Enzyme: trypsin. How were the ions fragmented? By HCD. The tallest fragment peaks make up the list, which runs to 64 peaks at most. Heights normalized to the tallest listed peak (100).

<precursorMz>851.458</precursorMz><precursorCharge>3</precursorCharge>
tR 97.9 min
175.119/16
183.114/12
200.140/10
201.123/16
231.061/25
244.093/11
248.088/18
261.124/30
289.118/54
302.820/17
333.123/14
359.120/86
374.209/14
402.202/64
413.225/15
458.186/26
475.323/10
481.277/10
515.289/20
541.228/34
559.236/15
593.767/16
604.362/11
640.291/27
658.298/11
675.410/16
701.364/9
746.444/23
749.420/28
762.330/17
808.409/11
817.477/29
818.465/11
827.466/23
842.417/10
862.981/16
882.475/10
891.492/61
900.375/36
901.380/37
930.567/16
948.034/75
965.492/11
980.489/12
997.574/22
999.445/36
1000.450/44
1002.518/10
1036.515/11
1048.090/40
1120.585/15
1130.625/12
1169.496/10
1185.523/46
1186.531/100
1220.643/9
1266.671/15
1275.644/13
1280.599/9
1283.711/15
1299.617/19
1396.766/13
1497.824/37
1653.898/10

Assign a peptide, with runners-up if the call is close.
1) DDQVTVIGAGVTLH[Oxidation]EALAAAESLKK, 0.90

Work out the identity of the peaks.
475.32 (y4), 604.36 (y5), 675.41 (y6), 746.44 (y7), 817.48 (y8), 930.57 (y9), 1130.63 (y11), 1283.71 (y12), 1396.77 (y13), 1497.82 (y14), 749.42 (y14^2), 1653.90 (y16), 827.47 (y16^2), 862.98 (y17^2), 891.49 (y18^2), 948.03 (y19^2), 997.57 (y20^2), 1048.09 (y21^2), 231.06 (b2), 359.12 (b3), 458.19 (b4), 559.24 (b5), 658.30 (b6), 1266.67 (y12-NH3), 818.47 (y16-H2O^2), 882.48 (y18-H2O^2), 541.23 (b5-H2O), 640.29 (b6-H2O), 183.11 (internal VT-H2O), 201.12 (internal VT), 244.09 (internal DQ)

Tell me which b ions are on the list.
b2, b3, b4, b5 and b6.